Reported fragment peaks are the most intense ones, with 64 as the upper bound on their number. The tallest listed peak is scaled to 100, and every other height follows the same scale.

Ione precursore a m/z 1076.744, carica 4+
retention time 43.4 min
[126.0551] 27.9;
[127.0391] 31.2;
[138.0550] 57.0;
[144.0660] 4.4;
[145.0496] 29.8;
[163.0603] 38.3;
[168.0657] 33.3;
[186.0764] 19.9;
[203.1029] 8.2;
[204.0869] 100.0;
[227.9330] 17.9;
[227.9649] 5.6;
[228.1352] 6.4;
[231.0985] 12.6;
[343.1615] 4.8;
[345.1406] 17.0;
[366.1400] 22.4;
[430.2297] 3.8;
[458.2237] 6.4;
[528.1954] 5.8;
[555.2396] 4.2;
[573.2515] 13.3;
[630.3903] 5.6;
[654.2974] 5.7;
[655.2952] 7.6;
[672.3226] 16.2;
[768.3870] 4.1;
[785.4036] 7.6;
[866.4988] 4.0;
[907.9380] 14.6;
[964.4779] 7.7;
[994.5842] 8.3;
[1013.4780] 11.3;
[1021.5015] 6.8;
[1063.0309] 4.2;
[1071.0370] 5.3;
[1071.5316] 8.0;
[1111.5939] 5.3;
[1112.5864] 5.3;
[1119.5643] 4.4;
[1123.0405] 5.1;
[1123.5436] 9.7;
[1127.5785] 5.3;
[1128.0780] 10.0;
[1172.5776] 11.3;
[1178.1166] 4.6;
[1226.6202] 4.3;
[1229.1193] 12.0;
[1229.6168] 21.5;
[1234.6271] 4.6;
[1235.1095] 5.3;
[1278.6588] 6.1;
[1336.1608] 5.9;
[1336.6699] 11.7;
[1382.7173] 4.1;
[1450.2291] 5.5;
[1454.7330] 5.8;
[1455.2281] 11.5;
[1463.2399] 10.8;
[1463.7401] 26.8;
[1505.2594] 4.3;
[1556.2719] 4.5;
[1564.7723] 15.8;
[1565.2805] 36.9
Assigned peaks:
- y(5), 630.3903
- y(8) +QHV, 994.5842
- y(11) +SWD, 1382.7173
- y(15)^2+, 907.9380
- y(16)^2+ +I, 964.4779
- y(17)^2+ +N, 1021.5015
- y(18)^2+ +V, 1071.0370
- y(19)^2+ +I, 1127.5785
- y(21)^2+ +DV, 1234.6271
- b(2) +TE, 231.0985
- b(3) +N, 345.1406
- b(4) +L, 458.2237
- b(5) +D, 573.2515
- b(6) +V, 672.3226
- b(7) +I, 785.4036
- b(10) +VNI, 1111.5939
- y(10)-NH3, 1278.6588
- b(5)-H2O, 555.2396
- b(6)-NH3, 655.2952
- a(2), 203.1029
- a(4), 430.2297
- HexNAc fragment oxonium, 138.0550
- HexNAc fragment oxonium, 144.0660
- HexNAc-2H2O oxonium, 168.0657
- HexNAc-H2O oxonium, 186.0764
- HexNAc oxonium, 204.0869
- HexHexNAc oxonium, 366.1400
- Hex2HexNAc oxonium, 528.1954
- Y0^2+, 1463.2399
- Y1^2+, 1564.7723
- internal NL, 228.1352
- internal NLD, 343.1615
- y(18)^2+ iso1, 1071.5316
- y(19)^2+ iso1, 1128.0780
- Y0^2+ iso1, 1463.7401
- Y1^2+ iso1, 1565.2805
Proposed peptides:
* TENLDVIVN[+1378.4757]ISDTESWDQHVQKLNK | 90%
Share of listed intensity explained: 63% | Cleavages seen: 12 of 24 | Order not fixed by the main ion series: T1-E2, S11-E14, S15-D17, Q18-V20, Q21-K25

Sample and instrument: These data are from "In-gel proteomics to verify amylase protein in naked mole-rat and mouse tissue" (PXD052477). Organisms in this study: Mus musculus and Heterocephalus glaber. The sample: extract: in-gel tryptic digest. Digested with trypsin. Instrument: Orbitrap Exploris 480; fragmentation: HCD.